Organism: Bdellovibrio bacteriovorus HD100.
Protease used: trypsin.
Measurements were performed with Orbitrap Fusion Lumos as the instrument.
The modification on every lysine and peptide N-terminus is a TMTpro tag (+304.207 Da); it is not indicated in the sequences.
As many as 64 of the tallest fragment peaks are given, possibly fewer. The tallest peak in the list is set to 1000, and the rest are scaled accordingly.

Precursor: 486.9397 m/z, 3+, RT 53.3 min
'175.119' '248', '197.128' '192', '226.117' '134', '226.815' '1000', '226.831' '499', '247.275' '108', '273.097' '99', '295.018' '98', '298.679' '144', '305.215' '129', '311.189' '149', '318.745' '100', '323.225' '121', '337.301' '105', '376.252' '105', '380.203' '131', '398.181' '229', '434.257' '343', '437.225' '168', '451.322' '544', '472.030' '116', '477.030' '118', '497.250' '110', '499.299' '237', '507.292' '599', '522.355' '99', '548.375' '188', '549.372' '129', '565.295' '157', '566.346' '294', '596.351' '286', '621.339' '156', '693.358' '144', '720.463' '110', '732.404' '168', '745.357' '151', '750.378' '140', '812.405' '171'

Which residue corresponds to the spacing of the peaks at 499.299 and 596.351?
It works out to 97.052, which fits proline (P) (residue mass 97.053).

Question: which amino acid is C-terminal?
Arginine, symbol R.

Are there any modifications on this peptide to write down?
No, there is none to report.

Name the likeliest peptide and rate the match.
  EMQGLPPVQR | confident

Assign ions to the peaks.
mz,ion
175.119,y1
298.679,y5 2+
305.215,whole tag
434.257,b1
499.299,y4
565.295,b2
596.351,y5
693.358,b3
750.378,b4

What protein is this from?
protein-glutamate O-methyltransferase (cheR, Q6MHS2), residues 177 to 186.

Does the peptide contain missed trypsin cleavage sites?
Zero.